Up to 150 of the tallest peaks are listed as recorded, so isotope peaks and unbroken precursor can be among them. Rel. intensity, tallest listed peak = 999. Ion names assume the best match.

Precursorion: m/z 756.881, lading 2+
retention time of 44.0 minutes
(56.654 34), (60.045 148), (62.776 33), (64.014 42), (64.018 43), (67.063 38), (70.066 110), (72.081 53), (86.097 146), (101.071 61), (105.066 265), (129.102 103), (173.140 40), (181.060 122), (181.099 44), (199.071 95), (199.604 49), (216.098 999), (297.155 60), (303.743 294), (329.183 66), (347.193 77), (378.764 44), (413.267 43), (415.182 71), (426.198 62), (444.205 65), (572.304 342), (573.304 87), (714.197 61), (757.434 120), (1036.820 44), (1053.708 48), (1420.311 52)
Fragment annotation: {"60.045": "a1", "70.066": "imm P", "86.097": "imm L/I", "101.071": "imm Q", "129.102": "y1-H2O", "199.071": "b2-NH3", "216.098": "b2", "297.155": "internal PQA", "329.183": "b3", "347.193": "y3", "415.182": "internal IDAD", "426.198": "b4-H2O", "444.205": "b4", "572.304": "y5", "573.304": "y5 isotope"}
Possible sequences:
* SQIDADPTLPQAEK [0.90]
Modifications: none; Explained intensity: 63%; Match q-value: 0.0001; Source protein: Cell surface protein (FTRO_0010610, A0A3F3H5M1); Protein positions: 142-155; Protein's organism: Fructobacillus tropaeoli; Residues the ladder does not order: S1-Q2, A5-L9, P10-Q11, A12-K14

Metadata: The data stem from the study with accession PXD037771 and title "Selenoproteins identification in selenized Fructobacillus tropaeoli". The sample derives from Fructobacillus tropaeoli. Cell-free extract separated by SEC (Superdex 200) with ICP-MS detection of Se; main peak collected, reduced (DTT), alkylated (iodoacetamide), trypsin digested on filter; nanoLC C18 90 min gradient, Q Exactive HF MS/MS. Sample conditions: strain: CRL 2034; material: cell-free extract; medium: MRSf; time: 24 h growth; extract: size-exclusion chromatography selenium peak fraction, trypsin digest. Protease used: trypsin. The mass spectrometer used was Q Exactive HF, with HCD as the fragmentation method.